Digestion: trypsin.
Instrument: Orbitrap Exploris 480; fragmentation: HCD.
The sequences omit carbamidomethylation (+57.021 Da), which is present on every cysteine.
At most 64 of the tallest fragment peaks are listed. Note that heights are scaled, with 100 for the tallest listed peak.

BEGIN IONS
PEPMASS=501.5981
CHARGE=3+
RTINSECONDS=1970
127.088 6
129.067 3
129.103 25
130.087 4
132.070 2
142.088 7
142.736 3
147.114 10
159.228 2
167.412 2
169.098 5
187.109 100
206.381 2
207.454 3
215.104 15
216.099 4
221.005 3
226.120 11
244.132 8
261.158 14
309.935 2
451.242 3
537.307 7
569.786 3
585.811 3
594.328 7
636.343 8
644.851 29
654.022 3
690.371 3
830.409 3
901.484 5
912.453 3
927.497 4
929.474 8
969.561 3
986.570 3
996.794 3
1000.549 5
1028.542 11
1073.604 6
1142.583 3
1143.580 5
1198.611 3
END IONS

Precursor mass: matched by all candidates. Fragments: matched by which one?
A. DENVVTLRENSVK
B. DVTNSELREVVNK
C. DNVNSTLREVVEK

DVTNSELREVVNK, choice B. Matched fragment ions of the b and y series: 2 for A, 9 for B and 1 for C.

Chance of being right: 0.99
What each peak is:
129.103	y1-H2O
130.087	y1-NH3
147.114	y1
187.109	a2
215.104	b2
216.099	int TN
244.132	y2-NH3
261.158	y2
537.307	y9^2+
585.811	y10-NH3^2+
594.328	y10^2+
636.343	y11-NH3^2+
644.851	y11^2+
986.570	y8
1073.604	y9
1143.580	b10